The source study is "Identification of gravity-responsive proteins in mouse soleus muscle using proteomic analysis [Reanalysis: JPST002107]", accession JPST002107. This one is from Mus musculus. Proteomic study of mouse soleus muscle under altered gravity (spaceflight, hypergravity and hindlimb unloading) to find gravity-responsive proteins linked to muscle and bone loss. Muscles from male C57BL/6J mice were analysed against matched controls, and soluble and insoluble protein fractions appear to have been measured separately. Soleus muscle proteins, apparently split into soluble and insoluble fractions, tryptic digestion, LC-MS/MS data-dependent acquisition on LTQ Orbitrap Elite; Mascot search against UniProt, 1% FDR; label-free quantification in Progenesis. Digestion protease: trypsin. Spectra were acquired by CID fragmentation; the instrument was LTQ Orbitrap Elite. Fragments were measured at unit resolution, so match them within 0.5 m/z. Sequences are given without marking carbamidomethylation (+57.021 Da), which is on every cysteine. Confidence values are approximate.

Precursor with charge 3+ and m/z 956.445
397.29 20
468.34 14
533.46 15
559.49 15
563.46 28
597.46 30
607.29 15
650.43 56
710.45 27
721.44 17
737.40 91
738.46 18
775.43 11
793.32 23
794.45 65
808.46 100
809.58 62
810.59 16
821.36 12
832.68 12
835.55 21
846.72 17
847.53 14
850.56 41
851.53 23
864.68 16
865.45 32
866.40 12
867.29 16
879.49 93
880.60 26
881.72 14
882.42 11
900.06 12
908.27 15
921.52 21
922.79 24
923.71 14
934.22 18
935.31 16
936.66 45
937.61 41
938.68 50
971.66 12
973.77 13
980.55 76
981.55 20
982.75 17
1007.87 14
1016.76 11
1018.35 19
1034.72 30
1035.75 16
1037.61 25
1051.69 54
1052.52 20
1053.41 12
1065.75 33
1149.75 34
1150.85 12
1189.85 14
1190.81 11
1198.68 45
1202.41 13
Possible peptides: not identified
Precursor neutral mass: 2866.313 Da